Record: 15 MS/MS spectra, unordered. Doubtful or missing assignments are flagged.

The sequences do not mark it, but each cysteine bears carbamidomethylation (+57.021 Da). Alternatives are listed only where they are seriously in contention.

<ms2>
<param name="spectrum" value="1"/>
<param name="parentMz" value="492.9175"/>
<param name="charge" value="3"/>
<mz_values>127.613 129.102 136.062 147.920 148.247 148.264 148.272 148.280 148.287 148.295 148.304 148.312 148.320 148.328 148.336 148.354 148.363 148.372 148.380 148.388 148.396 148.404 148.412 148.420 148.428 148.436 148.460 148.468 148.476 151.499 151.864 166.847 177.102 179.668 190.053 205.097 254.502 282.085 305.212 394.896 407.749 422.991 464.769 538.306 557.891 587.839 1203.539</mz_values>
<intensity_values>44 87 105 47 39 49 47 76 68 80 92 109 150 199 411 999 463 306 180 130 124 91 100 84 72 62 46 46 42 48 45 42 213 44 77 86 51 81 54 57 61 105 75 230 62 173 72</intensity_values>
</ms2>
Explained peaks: -
Proposed peptide: no confident match
Precursor neutral mass: 1475.731 Da

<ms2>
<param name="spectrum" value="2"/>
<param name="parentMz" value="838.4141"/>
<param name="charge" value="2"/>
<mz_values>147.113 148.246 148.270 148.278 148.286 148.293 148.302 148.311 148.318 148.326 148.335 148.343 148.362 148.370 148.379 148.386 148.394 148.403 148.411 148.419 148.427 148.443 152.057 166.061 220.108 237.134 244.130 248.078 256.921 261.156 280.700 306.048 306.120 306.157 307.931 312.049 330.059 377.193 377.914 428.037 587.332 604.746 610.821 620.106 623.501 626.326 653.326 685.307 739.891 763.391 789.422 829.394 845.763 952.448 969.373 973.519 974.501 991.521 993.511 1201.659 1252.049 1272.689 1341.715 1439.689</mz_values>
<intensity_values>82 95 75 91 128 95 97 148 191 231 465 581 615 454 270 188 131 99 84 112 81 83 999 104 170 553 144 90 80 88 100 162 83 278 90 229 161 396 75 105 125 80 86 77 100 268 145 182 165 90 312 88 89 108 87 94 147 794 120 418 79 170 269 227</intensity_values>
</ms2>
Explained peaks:
y1	147.113
b2	237.134
y2-NH3	244.130
y2	261.156
b3-H3PO4	306.157
b4-H3PO4	377.193
b6-H3PO4	587.332
y5	653.326
b6	685.307
y13-H3PO4++	739.891
precursor-H3PO4++	789.422
y8-NH3	974.501
y8	991.521
y10	1201.659
y11	1272.689
y12-H3PO4	1341.715
y12	1439.689
Proposed peptide: VHS(ph)APIPLQTQYNK [almost certain, 99%]
Precursor neutral mass: 1674.814 Da

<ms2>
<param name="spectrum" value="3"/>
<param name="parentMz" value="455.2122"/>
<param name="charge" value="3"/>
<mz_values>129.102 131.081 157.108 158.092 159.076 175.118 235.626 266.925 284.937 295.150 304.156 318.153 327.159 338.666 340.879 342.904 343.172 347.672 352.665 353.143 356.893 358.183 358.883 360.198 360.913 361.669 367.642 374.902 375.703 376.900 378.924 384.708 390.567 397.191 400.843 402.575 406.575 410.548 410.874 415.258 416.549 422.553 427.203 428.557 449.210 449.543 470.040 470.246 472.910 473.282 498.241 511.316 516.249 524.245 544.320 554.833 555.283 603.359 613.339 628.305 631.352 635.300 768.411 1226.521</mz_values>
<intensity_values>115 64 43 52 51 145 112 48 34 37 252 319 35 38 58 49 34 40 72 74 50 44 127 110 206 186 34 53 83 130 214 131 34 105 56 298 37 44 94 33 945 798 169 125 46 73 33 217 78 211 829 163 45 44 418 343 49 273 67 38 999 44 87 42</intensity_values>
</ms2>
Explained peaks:
SA-CO internal	131.081
y1-H2O	157.108
y1-NH3	158.092
SA internal	159.076
y1	175.118
b6-H3PO4++	318.153
y3-NH3	343.172
b3	358.183
y3	360.198
b7-H3PO4++	361.669
y7-H2O++	375.703
y7++	384.708
b8-H3PO4++	397.191
precursor-H3PO4+++	422.553
b4-H3PO4	427.203
precursor-H2O+++	449.210
precursor-H2O+++ isotope	449.543
y4	473.282
b5-H3PO4	498.241
y5	544.320
y6-H2O	613.339
y6	631.352
b6-H3PO4	635.300
y7	768.411
Proposed peptide: RSNS(ph)AHSALNAR [highly likely, 90%]; alternatively RS(ph)NSAHSALNAR [less likely, 10%]
Positional isomers that this scan does not fully resolve.
Precursor neutral mass: 1362.615 Da

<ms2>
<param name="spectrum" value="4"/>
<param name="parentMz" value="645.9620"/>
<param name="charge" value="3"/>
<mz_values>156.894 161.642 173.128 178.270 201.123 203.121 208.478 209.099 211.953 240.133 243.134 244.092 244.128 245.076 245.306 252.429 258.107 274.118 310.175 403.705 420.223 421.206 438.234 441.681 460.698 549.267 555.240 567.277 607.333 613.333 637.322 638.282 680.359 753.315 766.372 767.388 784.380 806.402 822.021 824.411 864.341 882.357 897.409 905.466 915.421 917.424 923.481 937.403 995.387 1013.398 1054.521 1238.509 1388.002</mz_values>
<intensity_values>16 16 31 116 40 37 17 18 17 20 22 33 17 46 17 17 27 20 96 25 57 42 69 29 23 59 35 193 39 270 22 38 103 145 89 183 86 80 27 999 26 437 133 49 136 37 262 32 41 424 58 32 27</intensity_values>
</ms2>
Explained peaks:
SL-CO internal	173.128
SL internal	201.123
LE internal	243.134
QD internal	244.092
VGS internal	244.128
DE internal	245.076
EQ internal	258.107
y2	310.175
y7-H2O++	403.705
y3-H2O	420.223
y3-NH3	421.206
y3	438.234
b7++	441.681
y4-H2O	549.267
y4	567.277
b5	638.282
y5	680.359
b6	753.315
y6	767.388
b7-H3PO4	784.380
y7-H2O	806.402
y7	824.411
b7-H2O	864.341
b7	882.357
y8-H2O	905.466
b8-H3PO4	915.421
y8	923.481
b8-H2O	995.387
b8	1013.398
y9	1054.521
b11-H2O	1238.509
Proposed peptide: KTS(ph)IQDEMVGSLEQYK [about even, 60%]; alternatively KT(ph)SIQDEMVGSLEQYK [about even, 40%]
Positional isomers that this scan does not fully resolve.
Precursor neutral mass: 1934.864 Da

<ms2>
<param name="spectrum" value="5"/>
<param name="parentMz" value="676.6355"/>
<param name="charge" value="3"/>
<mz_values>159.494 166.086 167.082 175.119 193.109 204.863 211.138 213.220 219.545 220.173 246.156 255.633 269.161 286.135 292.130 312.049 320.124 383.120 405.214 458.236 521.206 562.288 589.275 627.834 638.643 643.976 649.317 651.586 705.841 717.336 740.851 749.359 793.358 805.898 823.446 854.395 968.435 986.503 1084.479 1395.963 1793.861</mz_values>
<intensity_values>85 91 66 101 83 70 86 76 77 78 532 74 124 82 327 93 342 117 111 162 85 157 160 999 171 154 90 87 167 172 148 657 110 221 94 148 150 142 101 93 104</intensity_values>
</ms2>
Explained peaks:
y1	175.119
y2	246.156
y5-H2O++	286.135
b3-H3PO4	320.124
y4	458.236
y5	589.275
precursor-H3PO4+++	643.976
y12++	705.841
y6	717.336
y13-NH3++	740.851
y13++	749.359
y14++	805.898
y7	854.395
y8	968.435
Proposed peptide: SS(ph)YISDTLINHQMPDAR [about even, 50%]; alternatively S(ph)SYISDTLINHQMPDAR [about even, 50%]
Positional isomers that this scan does not fully resolve.
Precursor neutral mass: 2026.885 Da

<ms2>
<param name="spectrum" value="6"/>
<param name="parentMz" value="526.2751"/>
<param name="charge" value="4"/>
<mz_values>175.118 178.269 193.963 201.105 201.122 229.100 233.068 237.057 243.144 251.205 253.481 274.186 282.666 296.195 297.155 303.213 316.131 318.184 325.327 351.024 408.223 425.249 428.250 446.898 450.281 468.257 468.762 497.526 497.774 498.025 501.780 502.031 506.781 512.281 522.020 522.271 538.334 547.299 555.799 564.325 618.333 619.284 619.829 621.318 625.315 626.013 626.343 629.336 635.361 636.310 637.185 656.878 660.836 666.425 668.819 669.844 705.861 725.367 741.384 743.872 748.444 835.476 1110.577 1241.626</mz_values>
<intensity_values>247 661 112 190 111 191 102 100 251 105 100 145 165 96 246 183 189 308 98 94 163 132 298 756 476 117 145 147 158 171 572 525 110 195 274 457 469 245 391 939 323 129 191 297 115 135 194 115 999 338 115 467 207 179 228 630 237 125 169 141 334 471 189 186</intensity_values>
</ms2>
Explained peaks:
y1	175.118
PM-CO internal	201.105
SL internal	201.122
PM internal	229.100
b2	243.144
y4++	282.666
y2	303.213
PMS internal	316.131
y5++	318.184
b4-H3PO4	425.249
y12+++	446.898
y3	450.281
y8++	468.762
precursor-H3PO4++++	501.780
precursor-H3PO4++++ isotope	502.031
y9++	512.281
precursor-NH3++++	522.020
S(ph)LIK internal	522.271
b5-H3PO4	538.334
y4-NH3	547.299
y10++	555.799
y4	564.325
y5-NH3	618.333
b5-NH3	619.284
y11++	621.318
y5	635.361
b5	636.310
y12-H2O++	660.836
b6-H3PO4	666.425
b12-H2O++	668.819
y12++	669.844
y6	748.444
y7	835.476
y10	1110.577
y11	1241.626
Proposed peptide: KNS(ph)LIKPMSSTSLANFKR [almost certain, 99%]
Precursor neutral mass: 2101.071 Da

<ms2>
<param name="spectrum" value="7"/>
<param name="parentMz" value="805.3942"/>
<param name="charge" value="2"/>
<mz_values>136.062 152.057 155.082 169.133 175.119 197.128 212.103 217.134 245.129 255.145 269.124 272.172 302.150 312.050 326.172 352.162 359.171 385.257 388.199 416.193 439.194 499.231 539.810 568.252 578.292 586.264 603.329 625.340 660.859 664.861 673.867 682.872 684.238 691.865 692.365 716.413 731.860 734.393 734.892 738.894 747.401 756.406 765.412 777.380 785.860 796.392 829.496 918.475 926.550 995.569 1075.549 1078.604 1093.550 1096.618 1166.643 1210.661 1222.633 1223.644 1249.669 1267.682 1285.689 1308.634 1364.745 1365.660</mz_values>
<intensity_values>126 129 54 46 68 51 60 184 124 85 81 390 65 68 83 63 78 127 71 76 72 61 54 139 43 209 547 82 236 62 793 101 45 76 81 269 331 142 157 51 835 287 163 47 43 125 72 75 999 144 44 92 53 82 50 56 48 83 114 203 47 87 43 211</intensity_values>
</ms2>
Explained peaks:
PG internal	155.082
y1	175.119
PGG internal	212.103
a2	217.134
b2	245.129
y2-NH3	255.145
PGGG internal	269.124
y2	272.172
b3	302.150
b4	359.171
y3	385.257
a5	388.199
b5	416.193
b6-H2O	499.231
b7-H3PO4	586.264
y5	603.329
y14-H3PO4++	682.872
b7	684.238
y6	716.413
y14++	731.860
precursor-H3PO4++	756.406
precursor-H2O++	796.392
y7	829.496
y8	926.550
y9-H3PO4	995.569
y9	1093.550
y10-H3PO4	1096.618
y12-H3PO4	1210.661
y13-H3PO4	1267.682
y12	1308.634
y14-H3PO4	1364.745
y13	1365.660
Proposed peptide: FPGGGTS(ph)PIISMIPR [almost certain, 99%]
Precursor neutral mass: 1608.774 Da

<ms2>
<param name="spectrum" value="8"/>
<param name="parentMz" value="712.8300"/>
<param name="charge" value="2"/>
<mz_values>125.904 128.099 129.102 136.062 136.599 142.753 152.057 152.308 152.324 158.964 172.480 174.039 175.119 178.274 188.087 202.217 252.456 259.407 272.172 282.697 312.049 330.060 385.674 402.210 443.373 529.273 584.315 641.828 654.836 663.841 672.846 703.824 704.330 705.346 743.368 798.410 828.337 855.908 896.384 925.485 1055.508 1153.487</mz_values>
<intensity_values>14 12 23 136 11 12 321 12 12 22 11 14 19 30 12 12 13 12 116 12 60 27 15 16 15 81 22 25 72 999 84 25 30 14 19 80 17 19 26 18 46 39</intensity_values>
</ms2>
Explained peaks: -
Proposed peptide: none found
Precursor neutral mass: 1423.645 Da

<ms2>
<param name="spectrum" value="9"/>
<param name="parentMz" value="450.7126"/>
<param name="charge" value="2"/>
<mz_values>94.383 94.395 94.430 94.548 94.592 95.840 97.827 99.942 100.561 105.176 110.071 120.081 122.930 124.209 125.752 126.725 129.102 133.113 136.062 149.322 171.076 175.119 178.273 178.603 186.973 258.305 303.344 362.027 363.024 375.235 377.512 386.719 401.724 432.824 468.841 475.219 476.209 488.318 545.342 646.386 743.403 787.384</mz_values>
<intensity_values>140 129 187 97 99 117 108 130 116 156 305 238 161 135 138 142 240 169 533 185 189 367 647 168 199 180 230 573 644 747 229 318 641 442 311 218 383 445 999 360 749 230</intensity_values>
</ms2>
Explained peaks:
y1	175.119
y3	375.235
precursor-H3PO4++	401.724
y4	488.318
y5	545.342
y6	646.386
Proposed peptide: SS(ph)TGLSLR [about even, 55%]; alternatively S(ph)STGLSLR [about even, 40%]
Positional isomers that this scan does not fully resolve.
Precursor neutral mass: 899.411 Da

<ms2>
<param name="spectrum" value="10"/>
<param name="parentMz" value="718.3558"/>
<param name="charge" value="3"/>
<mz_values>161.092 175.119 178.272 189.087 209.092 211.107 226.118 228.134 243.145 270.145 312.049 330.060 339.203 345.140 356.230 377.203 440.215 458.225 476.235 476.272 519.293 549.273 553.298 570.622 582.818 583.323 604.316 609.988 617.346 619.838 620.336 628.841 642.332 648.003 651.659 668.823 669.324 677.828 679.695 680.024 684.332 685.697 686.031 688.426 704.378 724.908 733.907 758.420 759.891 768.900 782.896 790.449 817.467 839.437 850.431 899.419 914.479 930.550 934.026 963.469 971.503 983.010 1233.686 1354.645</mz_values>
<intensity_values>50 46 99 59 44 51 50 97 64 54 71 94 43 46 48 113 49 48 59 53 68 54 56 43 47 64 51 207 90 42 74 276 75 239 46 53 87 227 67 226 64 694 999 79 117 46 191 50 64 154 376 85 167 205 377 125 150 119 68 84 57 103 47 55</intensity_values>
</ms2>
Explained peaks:
b2-NH3	211.107
b2	228.134
b3-NH3	339.203
b3	356.230
y3	377.203
y4	476.272
b4	519.293
y11-H3PO4++	617.346
b12-H3PO4++	684.332
precursor-H3PO4+++	685.697
precursor-H3PO4+++ isotope	686.031
y6	688.426
y13-H3PO4++	704.378
y14-H3PO4++	768.900
y7	817.467
y15-H3PO4++	850.431
y15++	899.419
y16-H3PO4++	914.479
y8	930.550
y16++	963.469
y17-H3PO4++	971.503
y11-H3PO4	1233.686
Proposed peptide: INKYESSPS(ph)HIELVVTEK [highly likely, 85%]; alternatively INKYESS(ph)PSHIELVVTEK [less likely, 10%]
Positional isomers that this scan does not fully resolve.
Precursor neutral mass: 2152.046 Da

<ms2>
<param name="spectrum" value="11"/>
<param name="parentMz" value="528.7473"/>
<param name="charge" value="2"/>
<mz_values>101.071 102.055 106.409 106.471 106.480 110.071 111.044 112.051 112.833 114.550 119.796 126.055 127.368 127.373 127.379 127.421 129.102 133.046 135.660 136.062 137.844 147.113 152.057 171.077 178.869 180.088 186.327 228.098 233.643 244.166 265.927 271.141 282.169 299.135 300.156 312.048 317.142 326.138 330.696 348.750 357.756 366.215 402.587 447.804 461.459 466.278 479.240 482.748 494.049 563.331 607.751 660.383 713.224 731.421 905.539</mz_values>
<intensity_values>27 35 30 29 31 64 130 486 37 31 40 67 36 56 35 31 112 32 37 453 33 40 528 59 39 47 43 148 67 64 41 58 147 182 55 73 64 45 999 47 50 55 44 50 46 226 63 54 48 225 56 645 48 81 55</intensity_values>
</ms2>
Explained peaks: -
Proposed peptide: unassigned
Precursor neutral mass: 1055.480 Da

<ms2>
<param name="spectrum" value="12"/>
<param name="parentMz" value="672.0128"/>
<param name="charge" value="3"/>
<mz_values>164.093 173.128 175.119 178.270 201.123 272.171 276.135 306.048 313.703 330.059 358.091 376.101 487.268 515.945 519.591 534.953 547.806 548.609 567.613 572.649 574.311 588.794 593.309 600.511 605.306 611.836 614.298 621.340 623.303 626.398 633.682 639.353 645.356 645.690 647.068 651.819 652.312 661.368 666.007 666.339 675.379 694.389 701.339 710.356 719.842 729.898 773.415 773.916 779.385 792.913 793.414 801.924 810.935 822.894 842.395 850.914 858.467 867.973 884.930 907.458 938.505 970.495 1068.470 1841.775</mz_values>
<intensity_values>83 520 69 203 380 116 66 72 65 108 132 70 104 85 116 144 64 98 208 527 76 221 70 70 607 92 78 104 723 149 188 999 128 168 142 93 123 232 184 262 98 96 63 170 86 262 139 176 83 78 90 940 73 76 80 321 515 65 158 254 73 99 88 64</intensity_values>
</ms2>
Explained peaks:
a2	173.128
y1	175.119
b2	201.123
y10-H3PO4++	547.806
y15+++	567.613
y16+++	605.306
y11-H3PO4++	611.836
b12-H3PO4++	621.340
precursor-H3PO4+++	639.353
y11-H2O++	651.819
y11-NH3++	652.312
y12-H3PO4++	661.368
precursor-H2O+++	666.007
precursor-NH3+++	666.339
y6	675.379
b7	694.389
y12++	710.356
y13-H3PO4++	729.898
y14-H3PO4++	773.415
y14-H3PO4++ isotope	773.916
y15-H3PO4++	801.924
y15++	850.914
y16-H3PO4++	858.467
y16++	907.458
y9-H3PO4	938.505
Proposed peptide: SIIGSHVQRPPS(ph)QTTLGR [highly likely, 95%]
Precursor neutral mass: 2013.017 Da

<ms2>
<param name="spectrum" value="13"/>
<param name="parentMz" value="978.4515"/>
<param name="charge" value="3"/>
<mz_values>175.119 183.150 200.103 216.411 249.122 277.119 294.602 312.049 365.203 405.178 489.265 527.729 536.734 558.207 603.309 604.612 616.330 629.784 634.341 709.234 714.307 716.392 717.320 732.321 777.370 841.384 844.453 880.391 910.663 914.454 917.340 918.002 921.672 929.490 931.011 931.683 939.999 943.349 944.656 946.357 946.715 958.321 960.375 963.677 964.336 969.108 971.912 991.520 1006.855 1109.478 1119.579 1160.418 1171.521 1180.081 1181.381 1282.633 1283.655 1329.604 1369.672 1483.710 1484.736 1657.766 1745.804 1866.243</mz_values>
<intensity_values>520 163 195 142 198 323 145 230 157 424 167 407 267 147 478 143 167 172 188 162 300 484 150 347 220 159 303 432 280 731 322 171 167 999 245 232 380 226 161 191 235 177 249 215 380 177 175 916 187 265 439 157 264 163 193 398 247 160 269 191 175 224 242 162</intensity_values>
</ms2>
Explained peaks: -
Proposed peptide: unassigned
Precursor neutral mass: 2932.333 Da

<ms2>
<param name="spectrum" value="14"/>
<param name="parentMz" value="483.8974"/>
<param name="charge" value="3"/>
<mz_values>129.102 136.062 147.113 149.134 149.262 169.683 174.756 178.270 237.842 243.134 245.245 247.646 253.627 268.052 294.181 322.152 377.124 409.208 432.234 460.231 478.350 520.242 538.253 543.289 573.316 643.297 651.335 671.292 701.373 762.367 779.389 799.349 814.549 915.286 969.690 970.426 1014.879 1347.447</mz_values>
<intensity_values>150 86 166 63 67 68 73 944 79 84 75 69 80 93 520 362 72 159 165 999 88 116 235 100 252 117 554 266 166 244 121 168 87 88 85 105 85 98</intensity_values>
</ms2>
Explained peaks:
y1-H2O	129.102
y1	147.113
LE internal	243.134
y2	294.181
y3	409.208
b4-H3PO4	460.231
y4-H2O	520.242
y4	538.253
b5-H3PO4	573.316
a5	643.297
y5	651.335
b5	671.292
b6-H3PO4	701.373
y6-NH3	762.367
y6	779.389
b6	799.349
Proposed peptide: S(ph)RSFLQLEDFK [about even, 55%]; alternatively SRS(ph)FLQLEDFK [about even, 40%]
Positional isomers that this scan does not fully resolve.
Precursor neutral mass: 1448.670 Da

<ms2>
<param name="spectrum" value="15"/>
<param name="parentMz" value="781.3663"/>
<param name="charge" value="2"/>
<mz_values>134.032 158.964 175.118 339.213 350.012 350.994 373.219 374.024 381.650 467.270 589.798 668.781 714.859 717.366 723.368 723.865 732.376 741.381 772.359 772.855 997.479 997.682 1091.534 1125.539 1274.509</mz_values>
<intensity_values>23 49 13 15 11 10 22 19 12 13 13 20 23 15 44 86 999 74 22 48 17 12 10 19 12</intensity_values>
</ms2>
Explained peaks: -
Proposed peptide: no peptide assigned
Precursor neutral mass: 1560.718 Da

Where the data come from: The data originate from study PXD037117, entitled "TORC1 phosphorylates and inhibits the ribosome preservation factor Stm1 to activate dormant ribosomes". The study covers Saccharomyces cerevisiae and Homo sapiens. The experiment used Orbitrap Fusion Lumos as its mass spectrometer.